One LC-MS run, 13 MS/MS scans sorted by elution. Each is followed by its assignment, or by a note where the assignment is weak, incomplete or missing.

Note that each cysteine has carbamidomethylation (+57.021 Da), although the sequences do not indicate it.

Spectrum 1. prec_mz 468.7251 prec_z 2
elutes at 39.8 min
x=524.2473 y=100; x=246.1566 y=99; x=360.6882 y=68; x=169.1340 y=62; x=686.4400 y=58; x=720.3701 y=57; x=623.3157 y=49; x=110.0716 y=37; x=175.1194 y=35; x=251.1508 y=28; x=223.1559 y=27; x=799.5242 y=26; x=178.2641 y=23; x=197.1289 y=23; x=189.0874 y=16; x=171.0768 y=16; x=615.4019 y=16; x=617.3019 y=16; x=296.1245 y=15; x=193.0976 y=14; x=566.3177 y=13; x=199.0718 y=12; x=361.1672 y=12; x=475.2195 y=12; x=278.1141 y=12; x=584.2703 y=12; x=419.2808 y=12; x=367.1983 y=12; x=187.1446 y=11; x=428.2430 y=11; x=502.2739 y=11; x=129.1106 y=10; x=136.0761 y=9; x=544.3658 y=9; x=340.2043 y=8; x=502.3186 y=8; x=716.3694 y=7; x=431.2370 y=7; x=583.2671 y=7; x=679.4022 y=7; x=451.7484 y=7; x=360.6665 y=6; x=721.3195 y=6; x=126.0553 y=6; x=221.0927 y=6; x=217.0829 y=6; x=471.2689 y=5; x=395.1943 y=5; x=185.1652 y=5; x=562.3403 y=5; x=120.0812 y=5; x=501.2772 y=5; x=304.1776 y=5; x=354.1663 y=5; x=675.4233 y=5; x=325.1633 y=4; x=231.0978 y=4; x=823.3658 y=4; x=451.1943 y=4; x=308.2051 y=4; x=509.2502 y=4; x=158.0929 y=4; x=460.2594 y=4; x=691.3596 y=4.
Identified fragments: 136.0761 [imm. Y]; 158.0929 [y1-NH3]; 169.1340 [PV-CO internal]; 175.1194 [y1]; 189.0874 [a2]; 197.1289 [PV internal]; 199.0718 [b2-H2O]; 217.0829 [b2]; 246.1566 [y2]; 296.1245 [b3-H2O]; 360.6882 [y6²⁺]; 395.1943 [b4-H2O]; 475.2195 [PVYD internal]; 524.2473 [y4]; 623.3157 [y5]; 720.3701 [y6]
Possible sequences:
1. ESPVYDAR: highly likely, 90%
PTMs: none
Chemical formula: C40H61N11O15
Share of listed intensity explained: 52%
Backbone bonds with an ion: 5 of 7
Protein's organism: Rhizobium etli
Residues the ladder does not order: E1-S2, Y5-D6

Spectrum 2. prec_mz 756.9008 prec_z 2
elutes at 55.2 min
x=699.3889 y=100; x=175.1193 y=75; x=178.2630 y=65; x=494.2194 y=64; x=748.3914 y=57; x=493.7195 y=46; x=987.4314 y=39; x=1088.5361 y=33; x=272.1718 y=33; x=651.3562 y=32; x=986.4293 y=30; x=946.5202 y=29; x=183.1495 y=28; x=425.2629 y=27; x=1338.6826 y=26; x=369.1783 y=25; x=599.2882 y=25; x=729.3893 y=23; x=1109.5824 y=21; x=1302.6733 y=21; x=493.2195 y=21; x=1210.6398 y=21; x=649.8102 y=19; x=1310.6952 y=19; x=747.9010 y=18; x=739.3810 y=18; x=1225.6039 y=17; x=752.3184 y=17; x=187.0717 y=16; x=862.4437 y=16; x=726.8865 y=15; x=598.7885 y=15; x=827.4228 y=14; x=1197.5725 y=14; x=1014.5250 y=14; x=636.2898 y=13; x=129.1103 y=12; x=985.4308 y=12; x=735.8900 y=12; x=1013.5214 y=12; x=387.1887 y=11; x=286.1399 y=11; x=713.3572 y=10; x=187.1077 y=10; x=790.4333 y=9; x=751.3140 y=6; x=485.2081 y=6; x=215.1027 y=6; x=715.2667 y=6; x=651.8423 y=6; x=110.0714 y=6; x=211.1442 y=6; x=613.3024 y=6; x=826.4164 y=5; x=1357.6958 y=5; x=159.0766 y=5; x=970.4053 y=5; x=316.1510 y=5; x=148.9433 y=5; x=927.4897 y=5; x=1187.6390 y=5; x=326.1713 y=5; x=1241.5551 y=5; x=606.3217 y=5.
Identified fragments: 110.0714 [imm. H]; 159.0766 [a2]; 175.1193 [y1]; 187.0717 [b2]; 286.1399 [b3]; 369.1783 [b4-H2O]; 387.1887 [b4]; 425.2629 [y3]; 613.3024 [b11²⁺]; 651.3562 [y5]; 699.3889 [y12²⁺]; 747.9010 [prec-H2O²⁺]; 748.3914 [prec-NH3²⁺]; 790.4333 [y6-NH3]; 862.4437 [b8]; 946.5202 [y8-NH3]; 1088.5361 [b10]; 1109.5824 [y9-NH3]; 1210.6398 [y10-NH3]; 1225.6039 [b11]; 1310.6952 [a12]; 1338.6826 [b12]
Possible sequences:
1. DAVTYGVRPEHIR: almost certain, 98%
PTMs: none
Chemical formula: C66H105N21O20
Share of listed intensity explained: 46%
Backbone bonds with an ion: 8 of 12
Protein's organism: Rhizobium etli
Residues the ladder does not order: Y5-R8, P9-E10

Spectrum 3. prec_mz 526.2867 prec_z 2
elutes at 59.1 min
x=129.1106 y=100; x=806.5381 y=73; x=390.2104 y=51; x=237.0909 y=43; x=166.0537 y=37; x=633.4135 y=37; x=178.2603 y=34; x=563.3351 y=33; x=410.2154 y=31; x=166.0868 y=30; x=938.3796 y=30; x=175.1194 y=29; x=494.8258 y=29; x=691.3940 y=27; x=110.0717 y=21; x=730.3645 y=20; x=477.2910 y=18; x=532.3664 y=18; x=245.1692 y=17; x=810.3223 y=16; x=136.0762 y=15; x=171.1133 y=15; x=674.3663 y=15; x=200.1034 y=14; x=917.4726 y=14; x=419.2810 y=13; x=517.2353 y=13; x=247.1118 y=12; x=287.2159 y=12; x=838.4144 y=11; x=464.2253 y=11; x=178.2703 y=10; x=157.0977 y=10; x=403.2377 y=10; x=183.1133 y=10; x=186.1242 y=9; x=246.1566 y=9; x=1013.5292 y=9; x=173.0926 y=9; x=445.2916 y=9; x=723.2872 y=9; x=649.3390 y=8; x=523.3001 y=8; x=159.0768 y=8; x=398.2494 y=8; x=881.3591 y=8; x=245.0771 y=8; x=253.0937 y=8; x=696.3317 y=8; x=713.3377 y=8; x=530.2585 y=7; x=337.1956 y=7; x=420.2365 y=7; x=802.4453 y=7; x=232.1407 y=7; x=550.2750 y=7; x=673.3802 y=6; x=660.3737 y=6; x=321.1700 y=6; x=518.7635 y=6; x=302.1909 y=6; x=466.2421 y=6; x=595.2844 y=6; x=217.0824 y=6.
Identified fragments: nothing assigned
Possible sequences: none found

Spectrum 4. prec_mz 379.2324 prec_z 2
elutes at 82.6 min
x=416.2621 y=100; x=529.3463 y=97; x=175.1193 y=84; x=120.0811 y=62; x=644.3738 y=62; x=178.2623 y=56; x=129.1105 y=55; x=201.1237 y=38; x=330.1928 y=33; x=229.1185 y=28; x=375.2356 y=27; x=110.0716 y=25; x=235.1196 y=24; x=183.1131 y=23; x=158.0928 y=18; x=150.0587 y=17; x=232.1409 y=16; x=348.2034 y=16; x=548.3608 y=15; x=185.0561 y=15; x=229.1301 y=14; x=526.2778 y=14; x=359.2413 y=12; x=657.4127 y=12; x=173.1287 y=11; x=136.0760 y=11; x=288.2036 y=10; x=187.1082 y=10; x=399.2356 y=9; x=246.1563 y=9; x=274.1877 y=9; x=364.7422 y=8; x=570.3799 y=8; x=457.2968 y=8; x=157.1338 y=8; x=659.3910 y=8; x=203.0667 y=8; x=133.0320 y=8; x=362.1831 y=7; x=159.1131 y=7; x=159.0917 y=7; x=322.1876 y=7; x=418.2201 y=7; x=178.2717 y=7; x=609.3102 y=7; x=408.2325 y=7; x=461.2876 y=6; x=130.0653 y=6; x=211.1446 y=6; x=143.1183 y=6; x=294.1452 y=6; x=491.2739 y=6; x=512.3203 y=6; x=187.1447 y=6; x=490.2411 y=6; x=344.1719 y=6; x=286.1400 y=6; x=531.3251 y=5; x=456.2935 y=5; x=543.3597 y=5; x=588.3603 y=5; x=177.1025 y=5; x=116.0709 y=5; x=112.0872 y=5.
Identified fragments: 112.0872 [imm. R-NH3]; 158.0928 [y1-NH3]; 175.1193 [y1]; 201.1237 [a2]; 229.1185 [b2]; 229.1301 [y2-NH3]; 246.1563 [y2]; 286.1400 [DIG internal]; 359.2413 [y3]; 399.2356 [y4-NH3]; 416.2621 [y4]; 512.3203 [y5-NH3]; 529.3463 [y5]; 644.3738 [y6]
Possible sequences:
1. LDIGIAR: almost certain, 98%
PTMs: none
Chemical formula: C33H60N10O10
Share of listed intensity explained: 43%
Backbone bonds with an ion: 6 of 6
Protein's organism: Rhizobium etli
Residues the ladder does not order: none

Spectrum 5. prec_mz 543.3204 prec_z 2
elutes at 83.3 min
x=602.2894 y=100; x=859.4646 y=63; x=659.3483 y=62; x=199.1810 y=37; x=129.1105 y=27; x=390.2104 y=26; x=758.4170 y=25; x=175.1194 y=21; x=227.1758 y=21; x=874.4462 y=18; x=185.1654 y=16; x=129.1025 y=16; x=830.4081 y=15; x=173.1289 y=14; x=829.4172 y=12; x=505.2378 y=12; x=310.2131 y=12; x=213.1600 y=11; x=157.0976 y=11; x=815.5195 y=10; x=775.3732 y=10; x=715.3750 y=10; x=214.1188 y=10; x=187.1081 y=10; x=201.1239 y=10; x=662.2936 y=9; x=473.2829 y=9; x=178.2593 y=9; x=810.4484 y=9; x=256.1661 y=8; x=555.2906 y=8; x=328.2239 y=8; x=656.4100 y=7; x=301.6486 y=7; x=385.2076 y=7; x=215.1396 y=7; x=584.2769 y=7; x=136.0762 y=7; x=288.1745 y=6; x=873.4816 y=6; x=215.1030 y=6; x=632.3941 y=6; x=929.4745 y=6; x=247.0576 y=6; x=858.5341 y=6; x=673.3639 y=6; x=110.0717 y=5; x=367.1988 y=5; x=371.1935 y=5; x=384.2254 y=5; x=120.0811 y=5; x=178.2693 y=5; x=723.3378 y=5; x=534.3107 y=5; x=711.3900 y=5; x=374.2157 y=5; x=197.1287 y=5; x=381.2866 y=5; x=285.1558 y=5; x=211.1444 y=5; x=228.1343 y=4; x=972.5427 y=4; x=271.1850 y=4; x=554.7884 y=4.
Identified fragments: 175.1194 [y1]; 199.1810 [a2]; 227.1758 [b2]; 310.2131 [b3-H2O]; 328.2239 [b3]; 374.2157 [y3]; 385.2076 [VGEV internal]; 473.2829 [y4]; 534.3107 [prec-H2O²⁺]; 659.3483 [y6]; 758.4170 [y7]; 859.4646 [y8]; 972.5427 [y9]
Possible sequences:
1. LLTVGEVAQR: almost certain, 99%
PTMs: none
Chemical formula: C47H84N14O15
Share of listed intensity explained: 34%
Backbone bonds with an ion: 7 of 9
Protein's organism: Rhizobium etli
Residues the ladder does not order: G5-E6, A8-Q9

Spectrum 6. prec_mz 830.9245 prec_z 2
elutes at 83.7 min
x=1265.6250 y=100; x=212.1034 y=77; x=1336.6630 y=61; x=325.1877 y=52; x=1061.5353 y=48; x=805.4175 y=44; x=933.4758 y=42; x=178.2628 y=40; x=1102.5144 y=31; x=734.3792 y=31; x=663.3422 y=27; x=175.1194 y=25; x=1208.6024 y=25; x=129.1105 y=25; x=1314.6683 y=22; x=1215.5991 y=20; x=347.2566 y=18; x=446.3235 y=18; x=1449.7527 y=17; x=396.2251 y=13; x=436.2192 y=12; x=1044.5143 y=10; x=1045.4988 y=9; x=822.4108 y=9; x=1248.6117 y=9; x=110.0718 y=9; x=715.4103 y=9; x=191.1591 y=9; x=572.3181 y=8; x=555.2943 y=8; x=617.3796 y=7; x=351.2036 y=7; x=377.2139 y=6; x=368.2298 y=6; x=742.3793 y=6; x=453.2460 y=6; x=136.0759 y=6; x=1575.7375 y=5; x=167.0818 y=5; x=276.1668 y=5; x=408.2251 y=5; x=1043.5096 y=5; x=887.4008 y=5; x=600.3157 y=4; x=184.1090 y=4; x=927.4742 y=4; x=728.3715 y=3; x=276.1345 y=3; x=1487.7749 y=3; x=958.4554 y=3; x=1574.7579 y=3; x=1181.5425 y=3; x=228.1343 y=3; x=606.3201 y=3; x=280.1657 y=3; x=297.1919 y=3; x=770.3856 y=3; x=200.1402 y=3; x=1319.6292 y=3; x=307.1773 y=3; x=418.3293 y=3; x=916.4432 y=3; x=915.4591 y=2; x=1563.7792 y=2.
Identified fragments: nothing assigned
Possible sequences: not identified

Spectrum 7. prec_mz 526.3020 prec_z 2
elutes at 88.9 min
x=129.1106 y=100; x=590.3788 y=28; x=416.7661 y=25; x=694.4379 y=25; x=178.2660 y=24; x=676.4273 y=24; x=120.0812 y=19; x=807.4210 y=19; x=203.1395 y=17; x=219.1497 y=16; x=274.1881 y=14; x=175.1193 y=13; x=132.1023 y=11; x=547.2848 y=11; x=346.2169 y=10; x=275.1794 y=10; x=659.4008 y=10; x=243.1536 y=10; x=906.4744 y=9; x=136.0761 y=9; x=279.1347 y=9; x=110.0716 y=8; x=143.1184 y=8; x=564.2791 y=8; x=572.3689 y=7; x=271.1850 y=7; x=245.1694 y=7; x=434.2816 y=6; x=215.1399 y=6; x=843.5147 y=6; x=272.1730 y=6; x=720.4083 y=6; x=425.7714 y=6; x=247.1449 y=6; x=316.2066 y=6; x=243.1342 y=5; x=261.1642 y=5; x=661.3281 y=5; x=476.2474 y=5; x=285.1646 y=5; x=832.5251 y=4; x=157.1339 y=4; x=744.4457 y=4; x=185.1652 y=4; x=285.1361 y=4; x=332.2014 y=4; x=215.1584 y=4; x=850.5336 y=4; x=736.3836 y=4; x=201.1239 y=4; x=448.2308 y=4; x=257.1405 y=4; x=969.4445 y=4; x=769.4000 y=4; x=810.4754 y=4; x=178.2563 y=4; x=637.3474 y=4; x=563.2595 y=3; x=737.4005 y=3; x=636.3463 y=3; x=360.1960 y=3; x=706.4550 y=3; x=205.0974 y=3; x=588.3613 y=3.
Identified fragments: nothing assigned
Possible sequences: unassigned

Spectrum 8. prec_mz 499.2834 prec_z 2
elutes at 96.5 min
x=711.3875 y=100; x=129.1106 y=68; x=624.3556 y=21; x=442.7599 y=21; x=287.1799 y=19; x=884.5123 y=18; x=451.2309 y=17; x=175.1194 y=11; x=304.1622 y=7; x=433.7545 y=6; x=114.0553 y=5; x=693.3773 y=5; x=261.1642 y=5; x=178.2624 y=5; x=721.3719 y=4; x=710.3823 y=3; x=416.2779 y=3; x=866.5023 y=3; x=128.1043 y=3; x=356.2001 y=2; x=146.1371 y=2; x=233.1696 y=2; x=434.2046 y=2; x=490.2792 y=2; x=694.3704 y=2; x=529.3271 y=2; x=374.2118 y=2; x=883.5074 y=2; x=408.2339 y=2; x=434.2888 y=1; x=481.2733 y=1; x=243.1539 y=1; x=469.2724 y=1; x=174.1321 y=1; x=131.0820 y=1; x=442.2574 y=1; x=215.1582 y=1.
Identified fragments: nothing assigned
Possible sequences: no reliable match

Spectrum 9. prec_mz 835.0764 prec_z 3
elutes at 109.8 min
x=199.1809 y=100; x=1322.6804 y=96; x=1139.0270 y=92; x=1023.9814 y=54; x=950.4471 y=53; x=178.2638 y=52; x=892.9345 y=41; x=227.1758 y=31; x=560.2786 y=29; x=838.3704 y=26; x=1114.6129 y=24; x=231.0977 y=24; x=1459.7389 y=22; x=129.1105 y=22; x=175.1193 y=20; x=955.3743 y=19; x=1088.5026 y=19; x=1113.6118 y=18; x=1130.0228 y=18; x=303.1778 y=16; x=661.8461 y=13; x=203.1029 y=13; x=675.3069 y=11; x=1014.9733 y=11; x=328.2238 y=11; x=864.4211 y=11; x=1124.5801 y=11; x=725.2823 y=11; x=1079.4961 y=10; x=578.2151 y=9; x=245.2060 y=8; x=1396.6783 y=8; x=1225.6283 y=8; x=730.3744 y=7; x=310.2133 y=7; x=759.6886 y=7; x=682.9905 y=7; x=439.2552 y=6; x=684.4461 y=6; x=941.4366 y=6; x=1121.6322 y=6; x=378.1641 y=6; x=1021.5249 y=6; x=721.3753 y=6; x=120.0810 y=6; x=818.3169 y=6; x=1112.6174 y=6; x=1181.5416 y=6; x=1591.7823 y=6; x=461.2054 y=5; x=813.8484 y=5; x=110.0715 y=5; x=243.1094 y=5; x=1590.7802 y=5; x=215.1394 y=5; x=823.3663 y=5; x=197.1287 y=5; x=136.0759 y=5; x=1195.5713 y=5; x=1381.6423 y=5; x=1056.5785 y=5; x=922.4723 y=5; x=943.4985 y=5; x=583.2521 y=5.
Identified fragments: nothing assigned
Possible sequences: unidentified

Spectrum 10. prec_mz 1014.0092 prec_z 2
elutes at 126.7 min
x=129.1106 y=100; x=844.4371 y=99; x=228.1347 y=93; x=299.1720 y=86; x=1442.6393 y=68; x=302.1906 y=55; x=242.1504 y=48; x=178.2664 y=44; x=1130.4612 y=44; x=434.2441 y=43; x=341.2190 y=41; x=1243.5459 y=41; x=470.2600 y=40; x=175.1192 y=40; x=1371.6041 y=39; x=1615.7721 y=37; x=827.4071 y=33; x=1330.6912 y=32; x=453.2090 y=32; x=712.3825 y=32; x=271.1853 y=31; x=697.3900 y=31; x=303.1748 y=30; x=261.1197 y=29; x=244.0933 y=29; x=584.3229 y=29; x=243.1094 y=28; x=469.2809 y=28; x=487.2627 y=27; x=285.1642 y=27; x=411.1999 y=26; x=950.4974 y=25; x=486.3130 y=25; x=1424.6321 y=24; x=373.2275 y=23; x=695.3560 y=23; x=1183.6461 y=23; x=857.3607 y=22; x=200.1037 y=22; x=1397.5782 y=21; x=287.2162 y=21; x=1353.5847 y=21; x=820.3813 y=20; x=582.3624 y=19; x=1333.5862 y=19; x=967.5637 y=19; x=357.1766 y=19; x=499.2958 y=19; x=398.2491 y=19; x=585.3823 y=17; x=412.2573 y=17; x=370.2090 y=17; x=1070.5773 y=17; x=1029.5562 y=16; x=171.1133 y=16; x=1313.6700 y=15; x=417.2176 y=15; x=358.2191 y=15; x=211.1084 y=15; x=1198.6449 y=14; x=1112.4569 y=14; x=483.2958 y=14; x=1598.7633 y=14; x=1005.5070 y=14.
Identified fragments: nothing assigned
Possible sequences: unknown

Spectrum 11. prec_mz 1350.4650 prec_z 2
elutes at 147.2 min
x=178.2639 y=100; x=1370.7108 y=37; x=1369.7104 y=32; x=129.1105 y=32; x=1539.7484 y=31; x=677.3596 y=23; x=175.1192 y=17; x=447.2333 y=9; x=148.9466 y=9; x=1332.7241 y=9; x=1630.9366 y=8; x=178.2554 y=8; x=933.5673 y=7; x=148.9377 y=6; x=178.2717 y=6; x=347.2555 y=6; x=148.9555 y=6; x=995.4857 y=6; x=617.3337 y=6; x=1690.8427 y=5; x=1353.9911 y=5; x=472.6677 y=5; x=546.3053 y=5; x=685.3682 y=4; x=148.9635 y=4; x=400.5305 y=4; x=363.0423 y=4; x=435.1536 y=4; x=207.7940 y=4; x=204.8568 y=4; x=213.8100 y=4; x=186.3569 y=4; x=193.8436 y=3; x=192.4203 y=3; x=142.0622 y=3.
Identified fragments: nothing assigned
Possible sequences: none found

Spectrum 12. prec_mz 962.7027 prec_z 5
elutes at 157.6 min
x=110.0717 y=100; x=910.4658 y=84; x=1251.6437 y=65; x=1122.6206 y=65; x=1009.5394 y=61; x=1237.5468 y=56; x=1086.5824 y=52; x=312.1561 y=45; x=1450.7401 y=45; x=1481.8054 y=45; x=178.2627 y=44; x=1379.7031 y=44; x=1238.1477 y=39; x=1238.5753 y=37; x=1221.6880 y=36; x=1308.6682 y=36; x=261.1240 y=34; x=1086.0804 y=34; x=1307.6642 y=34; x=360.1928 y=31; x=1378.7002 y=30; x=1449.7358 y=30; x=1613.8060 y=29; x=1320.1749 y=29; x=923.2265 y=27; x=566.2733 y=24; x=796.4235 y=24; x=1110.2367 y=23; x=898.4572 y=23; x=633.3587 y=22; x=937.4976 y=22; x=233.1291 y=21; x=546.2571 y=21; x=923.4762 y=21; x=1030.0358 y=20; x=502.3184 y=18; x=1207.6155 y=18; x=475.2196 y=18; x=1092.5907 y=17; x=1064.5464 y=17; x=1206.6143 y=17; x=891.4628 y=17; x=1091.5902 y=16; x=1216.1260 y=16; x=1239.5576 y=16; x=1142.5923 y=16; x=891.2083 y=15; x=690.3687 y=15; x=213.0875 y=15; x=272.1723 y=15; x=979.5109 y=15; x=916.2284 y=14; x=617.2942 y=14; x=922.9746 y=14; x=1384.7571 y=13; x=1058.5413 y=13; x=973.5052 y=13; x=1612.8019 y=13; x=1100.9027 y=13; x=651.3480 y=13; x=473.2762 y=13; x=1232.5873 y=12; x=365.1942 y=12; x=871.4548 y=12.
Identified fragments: nothing assigned
Possible sequences: unidentified

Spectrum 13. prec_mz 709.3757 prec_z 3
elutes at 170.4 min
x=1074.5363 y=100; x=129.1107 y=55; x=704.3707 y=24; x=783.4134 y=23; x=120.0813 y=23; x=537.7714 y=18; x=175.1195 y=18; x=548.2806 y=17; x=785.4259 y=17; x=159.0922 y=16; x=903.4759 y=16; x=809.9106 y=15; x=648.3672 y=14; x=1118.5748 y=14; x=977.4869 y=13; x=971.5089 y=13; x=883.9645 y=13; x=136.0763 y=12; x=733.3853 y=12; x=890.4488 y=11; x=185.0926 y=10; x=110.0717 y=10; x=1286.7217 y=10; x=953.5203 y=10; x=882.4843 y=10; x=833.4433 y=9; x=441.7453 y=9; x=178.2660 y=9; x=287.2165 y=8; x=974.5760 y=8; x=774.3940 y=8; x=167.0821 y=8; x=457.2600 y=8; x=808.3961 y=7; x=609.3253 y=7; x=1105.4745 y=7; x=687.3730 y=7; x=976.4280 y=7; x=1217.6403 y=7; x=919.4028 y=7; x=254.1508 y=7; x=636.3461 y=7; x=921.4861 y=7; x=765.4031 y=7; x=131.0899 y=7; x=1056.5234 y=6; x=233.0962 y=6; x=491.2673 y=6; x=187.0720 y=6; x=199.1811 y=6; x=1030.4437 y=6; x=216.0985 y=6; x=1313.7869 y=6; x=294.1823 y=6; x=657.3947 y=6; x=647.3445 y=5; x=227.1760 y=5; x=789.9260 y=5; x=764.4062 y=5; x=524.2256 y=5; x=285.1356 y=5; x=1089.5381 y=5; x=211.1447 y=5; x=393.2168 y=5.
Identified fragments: nothing assigned
Possible sequences: not identified

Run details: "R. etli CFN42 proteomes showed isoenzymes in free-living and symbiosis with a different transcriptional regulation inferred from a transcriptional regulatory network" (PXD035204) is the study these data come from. The sample under study is from Rhizobium etli CFN 42. Comparative proteomics of Rhizobium etli CFN42 grown free-living for 6 h in ammonium-succinate minimal medium versus bacteroids isolated from Phaseolus vulgaris nodules at 18 days post-inoculation. Protein profiles were used to identify condition-specific isoenzymes and to infer transcriptional regulatory networks for each state. Sample conditions: strain: CFN42; material: free-living cells; setting: free-living culture; time: 6 h growth; medium: minimal medium with ammonium chloride and succinate. Enzymatic digestion was performed using trypsin. Acquired on LTQ with HCD.